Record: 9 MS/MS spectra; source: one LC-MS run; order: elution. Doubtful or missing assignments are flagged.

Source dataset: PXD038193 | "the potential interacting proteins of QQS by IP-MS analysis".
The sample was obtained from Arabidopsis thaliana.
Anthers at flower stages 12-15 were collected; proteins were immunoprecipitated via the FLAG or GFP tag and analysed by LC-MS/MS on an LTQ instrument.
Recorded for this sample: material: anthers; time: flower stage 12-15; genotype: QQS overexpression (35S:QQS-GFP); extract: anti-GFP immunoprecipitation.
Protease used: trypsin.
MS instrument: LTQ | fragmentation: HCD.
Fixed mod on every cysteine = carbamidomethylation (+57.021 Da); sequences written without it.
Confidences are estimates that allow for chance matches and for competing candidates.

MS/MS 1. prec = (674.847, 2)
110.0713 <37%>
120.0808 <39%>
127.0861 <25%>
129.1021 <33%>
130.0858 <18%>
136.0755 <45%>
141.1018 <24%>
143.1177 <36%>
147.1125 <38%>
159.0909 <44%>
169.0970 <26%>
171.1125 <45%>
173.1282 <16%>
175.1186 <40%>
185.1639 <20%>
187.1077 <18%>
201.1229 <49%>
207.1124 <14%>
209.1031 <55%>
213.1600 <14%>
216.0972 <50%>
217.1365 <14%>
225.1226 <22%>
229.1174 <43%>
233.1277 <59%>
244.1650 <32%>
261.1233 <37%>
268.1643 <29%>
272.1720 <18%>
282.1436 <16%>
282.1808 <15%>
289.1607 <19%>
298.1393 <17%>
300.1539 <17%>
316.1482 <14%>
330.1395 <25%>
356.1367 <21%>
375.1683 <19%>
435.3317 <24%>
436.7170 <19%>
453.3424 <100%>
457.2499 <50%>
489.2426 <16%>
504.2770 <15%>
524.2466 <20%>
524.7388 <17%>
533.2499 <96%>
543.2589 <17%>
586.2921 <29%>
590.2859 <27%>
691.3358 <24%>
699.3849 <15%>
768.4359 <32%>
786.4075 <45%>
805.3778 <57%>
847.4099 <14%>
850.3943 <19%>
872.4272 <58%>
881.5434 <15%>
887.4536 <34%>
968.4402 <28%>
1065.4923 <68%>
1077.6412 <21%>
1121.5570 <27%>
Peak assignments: Imm-Y = 136.0755, a2 = 143.1177, b2 = 171.1125, y1 = 175.1186, int GLP = 268.1643, y2 = 289.1607, int PYN = 375.1683, y4 = 489.2426, y9-H2O++ = 524.2466, y9-NH3++ = 524.7388, y9++ = 533.2499, y5 = 590.2859, y6 = 691.3358, y7 = 805.3778, y8 = 968.4402, y9 = 1065.4923
Rank 1: LGLPYNTTAENR (confidence 0.99)
Mods: none | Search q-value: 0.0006

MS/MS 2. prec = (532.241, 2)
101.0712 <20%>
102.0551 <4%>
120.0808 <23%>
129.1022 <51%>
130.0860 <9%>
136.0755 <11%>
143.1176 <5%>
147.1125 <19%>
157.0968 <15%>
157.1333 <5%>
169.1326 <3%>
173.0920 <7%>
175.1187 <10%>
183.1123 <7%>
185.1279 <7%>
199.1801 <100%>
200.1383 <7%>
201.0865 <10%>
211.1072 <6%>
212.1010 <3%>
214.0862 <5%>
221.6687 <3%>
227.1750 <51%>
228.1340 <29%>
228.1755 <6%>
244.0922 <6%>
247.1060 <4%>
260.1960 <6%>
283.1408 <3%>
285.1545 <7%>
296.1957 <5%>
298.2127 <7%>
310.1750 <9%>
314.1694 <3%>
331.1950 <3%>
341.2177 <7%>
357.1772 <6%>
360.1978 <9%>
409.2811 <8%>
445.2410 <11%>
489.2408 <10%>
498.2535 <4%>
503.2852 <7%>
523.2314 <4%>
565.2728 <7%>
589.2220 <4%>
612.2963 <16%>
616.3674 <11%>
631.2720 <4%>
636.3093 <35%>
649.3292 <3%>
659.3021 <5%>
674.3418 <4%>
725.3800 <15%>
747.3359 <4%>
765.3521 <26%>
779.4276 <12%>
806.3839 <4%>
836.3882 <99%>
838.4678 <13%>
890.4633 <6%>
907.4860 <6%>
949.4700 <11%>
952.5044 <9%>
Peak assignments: a1 = 101.0712, Imm-E = 102.0551, Imm-F = 120.0808, y1-H2O = 129.1022, y1-NH3 = 130.0860, Imm-Y = 136.0755, y1 = 147.1125, y2 = 310.1750, parent-H2O++ = 523.2314, b5-H2O = 589.2220, y5 = 659.3021, y6 = 806.3839
Rank 1: QEFSDFYK (confidence 0.90)
Mods: none | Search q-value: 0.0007
Probably mixed in: GVQYLNEIK (2+), giving b2 = 157.0968, y2 = 260.1960, b3 = 285.1545, y4 = 503.2852, y5 = 616.3674, y6 = 779.4276, y7 = 907.4860

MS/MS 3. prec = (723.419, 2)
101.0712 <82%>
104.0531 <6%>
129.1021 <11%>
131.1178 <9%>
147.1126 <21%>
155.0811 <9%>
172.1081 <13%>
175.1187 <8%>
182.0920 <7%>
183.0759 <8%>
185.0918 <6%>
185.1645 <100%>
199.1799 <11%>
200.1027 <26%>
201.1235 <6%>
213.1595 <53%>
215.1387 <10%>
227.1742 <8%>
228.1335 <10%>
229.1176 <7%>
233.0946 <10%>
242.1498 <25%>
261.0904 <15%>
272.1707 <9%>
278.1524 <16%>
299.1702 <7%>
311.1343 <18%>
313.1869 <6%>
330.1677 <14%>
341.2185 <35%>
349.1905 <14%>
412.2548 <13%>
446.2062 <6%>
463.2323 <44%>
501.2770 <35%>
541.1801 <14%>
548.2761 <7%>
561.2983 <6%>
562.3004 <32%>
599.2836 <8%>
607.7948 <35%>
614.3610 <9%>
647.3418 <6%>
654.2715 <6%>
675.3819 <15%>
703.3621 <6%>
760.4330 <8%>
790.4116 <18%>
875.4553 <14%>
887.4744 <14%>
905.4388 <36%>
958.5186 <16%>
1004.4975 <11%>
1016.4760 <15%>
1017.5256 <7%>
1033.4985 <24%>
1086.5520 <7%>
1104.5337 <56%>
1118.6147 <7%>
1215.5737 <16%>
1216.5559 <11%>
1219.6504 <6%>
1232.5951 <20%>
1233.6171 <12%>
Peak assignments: y1 = 175.1187, a2 = 199.1799, b2 = 227.1742, y5 = 548.2761, y6 = 647.3418, y7 = 760.4330, y11 = 1118.6147, y12 = 1219.6504
Rank 1: LLTTGTVLVATSNR (confidence 0.90)
Mods: none | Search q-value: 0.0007
Probably mixed in: VLQAQDDIVNAMK (2+), giving y1 = 147.1126, b2 = 213.1595, y2 = 278.1524, b3 = 341.2185, y3 = 349.1905, b4 = 412.2548, y4 = 463.2323, y5 = 562.3004, y6 = 675.3819, y7 = 790.4116, y8 = 905.4388, y9 = 1033.4985, y10 = 1104.5337, y11 = 1232.5951

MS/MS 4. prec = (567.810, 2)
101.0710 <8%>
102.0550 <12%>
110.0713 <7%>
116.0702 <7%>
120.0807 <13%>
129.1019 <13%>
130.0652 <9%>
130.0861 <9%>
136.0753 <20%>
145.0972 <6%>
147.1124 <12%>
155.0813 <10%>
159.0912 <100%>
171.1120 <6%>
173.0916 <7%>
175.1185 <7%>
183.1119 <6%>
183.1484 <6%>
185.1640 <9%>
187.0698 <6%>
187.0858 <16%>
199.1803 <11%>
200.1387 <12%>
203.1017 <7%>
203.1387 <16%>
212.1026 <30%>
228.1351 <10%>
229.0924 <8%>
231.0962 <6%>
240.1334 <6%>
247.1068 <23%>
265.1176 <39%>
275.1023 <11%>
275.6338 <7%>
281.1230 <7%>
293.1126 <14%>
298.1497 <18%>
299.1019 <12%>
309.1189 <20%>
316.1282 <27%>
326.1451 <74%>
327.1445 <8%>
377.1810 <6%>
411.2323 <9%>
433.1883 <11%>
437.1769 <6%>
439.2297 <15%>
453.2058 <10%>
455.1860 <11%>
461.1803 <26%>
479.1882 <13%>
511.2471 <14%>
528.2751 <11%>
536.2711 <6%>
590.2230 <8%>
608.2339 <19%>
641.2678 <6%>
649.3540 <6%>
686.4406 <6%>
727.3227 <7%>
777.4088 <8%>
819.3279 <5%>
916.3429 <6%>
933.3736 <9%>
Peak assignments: Imm-E = 102.0550, y1-H2O = 129.1019, y1-NH3 = 130.0861, a2 = 145.0972, y1 = 147.1124, b2-H2O = 155.0813, b2 = 173.0916, y4 = 536.2711, y5 = 649.3540
Rank 1: ATEALLEM[Oxidation]LK (confidence 0.90)
Mods: oxidation on M8 | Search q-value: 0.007

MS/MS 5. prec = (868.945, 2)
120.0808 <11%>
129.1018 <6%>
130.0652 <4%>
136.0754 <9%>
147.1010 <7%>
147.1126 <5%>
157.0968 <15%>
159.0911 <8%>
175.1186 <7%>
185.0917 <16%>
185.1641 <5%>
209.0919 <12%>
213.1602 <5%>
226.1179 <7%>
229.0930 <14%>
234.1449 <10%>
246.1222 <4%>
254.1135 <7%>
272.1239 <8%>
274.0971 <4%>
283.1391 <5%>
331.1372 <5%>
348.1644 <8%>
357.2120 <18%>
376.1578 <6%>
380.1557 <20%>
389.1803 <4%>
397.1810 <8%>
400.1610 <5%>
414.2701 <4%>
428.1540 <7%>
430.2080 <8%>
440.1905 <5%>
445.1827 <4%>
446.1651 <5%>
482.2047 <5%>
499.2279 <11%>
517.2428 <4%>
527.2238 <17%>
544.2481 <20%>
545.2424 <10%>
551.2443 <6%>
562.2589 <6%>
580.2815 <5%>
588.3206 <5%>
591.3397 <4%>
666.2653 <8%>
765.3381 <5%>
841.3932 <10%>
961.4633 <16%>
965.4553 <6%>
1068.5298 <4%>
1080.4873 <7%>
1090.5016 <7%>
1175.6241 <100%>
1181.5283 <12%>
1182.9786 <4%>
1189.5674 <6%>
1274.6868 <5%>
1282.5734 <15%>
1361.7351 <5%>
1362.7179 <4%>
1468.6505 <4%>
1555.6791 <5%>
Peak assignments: Imm-F = 120.0808, y1 = 175.1186, b3 = 229.0930, int PSS-H2O = 254.1135, int PSS = 272.1239, a4 = 348.1644, b4 = 376.1578, b5-H2O = 445.1827, b5-NH3 = 446.1651, b6-H2O = 544.2481, b6-NH3 = 545.2424, b6 = 562.2589, y11++ = 588.3206, y5 = 591.3397, y11 = 1175.6241, y12 = 1274.6868, y13 = 1361.7351
Rank 1: GGNFSVPSSEALTTTLR (confidence 0.90)
Mods: none | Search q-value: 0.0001 | From protein: MACPF domain-containing protein CAD1 (CAD1, Q9C7N2)

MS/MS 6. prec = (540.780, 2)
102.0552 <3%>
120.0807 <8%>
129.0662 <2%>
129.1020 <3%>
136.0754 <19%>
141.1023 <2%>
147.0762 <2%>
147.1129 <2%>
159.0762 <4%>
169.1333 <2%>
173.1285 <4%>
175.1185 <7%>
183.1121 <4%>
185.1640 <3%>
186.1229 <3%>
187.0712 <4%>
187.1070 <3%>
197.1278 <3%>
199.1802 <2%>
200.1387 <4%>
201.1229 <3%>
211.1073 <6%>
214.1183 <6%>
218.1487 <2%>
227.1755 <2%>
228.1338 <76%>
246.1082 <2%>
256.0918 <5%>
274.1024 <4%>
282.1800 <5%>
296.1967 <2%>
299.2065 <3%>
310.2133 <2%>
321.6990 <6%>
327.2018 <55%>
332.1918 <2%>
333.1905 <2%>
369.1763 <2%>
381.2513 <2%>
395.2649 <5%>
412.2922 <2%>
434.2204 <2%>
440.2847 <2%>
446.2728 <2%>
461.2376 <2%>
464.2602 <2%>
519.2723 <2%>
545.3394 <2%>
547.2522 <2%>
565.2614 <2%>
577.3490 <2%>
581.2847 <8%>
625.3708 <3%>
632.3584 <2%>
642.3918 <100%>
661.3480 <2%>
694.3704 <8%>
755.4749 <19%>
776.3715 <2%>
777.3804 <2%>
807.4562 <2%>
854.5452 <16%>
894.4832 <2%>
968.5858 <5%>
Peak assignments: Imm-F = 120.0807, a2 = 159.0762, y1 = 175.1185, b2 = 187.0712, a3 = 246.1082, b3-H2O = 256.0918, b3 = 274.1024, b4-H2O = 369.1763, y3 = 434.2204, y4 = 581.2847, y5 = 694.3704, y6 = 807.4562, y7 = 894.4832
Rank 1: DASLLFCVR (confidence 0.90)
Mods: only the fixed ones | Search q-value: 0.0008
Probably mixed in: INVIPVLASR (2+), giving b2 = 228.1338, b3 = 327.2018, b4 = 440.2847, y4 = 446.2728, y5 = 545.3394, y6 = 642.3918, y7 = 755.4749, y8 = 854.5452, y9 = 968.5858

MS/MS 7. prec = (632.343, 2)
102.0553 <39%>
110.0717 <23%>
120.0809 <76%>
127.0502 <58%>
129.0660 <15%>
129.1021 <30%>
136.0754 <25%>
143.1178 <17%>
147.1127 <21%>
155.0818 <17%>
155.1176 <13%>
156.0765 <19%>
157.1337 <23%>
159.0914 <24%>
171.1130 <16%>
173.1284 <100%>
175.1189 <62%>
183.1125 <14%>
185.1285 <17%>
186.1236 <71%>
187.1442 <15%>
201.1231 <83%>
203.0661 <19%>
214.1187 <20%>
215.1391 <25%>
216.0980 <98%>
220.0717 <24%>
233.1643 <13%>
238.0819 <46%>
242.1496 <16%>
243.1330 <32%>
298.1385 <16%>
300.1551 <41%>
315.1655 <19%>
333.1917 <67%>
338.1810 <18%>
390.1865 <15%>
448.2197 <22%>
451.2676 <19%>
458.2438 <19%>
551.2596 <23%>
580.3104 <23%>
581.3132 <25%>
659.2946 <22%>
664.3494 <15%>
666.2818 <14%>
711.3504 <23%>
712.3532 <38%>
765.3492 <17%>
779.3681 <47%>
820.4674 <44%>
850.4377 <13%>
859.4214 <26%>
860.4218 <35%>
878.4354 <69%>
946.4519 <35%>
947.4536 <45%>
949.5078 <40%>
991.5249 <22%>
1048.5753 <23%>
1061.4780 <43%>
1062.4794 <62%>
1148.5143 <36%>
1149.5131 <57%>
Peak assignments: Imm-E = 102.0553, Imm-F = 120.0809, y1 = 175.1189, b2 = 216.0980, b3-NH3 = 298.1385, b3 = 315.1655, y7 = 820.4674, y8 = 949.5078, y9 = 1048.5753
Rank 1: TNVEGFSQLLR (confidence 0.90)
Mods: none | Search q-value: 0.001

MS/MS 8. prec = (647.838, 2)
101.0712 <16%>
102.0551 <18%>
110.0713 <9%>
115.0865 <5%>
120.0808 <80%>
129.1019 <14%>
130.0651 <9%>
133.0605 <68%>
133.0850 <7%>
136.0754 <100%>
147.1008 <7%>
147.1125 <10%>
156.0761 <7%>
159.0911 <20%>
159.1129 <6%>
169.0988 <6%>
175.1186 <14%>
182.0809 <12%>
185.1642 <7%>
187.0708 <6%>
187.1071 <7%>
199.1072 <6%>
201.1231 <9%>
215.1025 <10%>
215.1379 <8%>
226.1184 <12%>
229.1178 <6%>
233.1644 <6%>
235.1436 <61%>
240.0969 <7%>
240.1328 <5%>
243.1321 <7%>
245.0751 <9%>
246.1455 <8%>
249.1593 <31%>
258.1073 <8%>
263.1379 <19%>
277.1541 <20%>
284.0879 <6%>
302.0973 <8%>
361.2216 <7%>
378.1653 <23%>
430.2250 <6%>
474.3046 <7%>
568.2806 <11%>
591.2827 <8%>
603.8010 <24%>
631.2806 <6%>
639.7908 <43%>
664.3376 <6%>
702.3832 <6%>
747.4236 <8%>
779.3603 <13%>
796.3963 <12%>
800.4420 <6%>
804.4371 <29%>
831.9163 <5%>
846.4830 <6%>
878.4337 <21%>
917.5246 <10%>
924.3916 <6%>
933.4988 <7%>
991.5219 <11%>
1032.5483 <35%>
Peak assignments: Imm-Y = 136.0754, y1 = 175.1186, a2 = 235.1436, b2 = 263.1379, y3 = 361.2216, b3 = 378.1653, y4 = 474.3046, y6 = 747.4236, y7 = 804.4371, y8 = 917.5246, y9 = 1032.5483
Rank 1: YVDLGCILVSR (confidence 0.45); or YVDLGCIIVSR (confidence 0.45)
These differ only by I and L, which have the same mass.

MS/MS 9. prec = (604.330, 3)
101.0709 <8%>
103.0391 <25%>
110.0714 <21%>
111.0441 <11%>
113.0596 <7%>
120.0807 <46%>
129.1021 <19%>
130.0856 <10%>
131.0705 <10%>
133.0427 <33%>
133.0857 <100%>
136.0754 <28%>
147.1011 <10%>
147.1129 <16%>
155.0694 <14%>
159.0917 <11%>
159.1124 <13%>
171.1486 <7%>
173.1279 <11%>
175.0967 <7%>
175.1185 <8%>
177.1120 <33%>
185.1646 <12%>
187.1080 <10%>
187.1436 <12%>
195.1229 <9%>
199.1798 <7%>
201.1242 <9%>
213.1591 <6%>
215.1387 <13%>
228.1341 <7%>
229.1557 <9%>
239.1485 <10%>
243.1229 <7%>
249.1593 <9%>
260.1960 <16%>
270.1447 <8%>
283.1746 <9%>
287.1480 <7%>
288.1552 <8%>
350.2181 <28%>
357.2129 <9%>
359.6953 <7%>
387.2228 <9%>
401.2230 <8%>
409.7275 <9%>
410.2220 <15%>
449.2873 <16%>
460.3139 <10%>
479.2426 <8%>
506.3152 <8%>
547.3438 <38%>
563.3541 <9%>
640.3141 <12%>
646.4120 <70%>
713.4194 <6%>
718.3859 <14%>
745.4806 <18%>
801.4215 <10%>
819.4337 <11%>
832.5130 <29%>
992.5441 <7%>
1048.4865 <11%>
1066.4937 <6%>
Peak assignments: Imm-H = 110.0714, y1-H2O = 129.1021, y1-NH3 = 130.0856, Imm-C(cam) = 133.0427, y1 = 147.1129, int SV-CO = 159.1124, int SL-CO = 173.1279, a2 = 185.1646, int SV = 187.1080, y3++ = 187.1436, int SL = 201.1242, b2 = 213.1591, y2 = 260.1960, int SSL-H2O = 270.1447, int SSL = 288.1552, b3 = 350.2181, b7++ = 359.6953, int VSSL = 387.2228, b8++ = 410.2220, b4 = 449.2873, y4 = 460.3139, y5 = 547.3438, y6 = 646.4120, b7 = 718.3859, y7 = 745.4806, b8-H2O = 801.4215, b8 = 819.4337, y8 = 832.5130, y9 = 992.5441, b10-H2O = 1048.4865, b10 = 1066.4937
Rank 1: VLHVGPDTCSVVSSLLK (confidence 0.99)
Mods: only the fixed ones | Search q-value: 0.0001 | From protein: Probable pectin methylesterase CGR2 (CGR2, Q9M2Y6)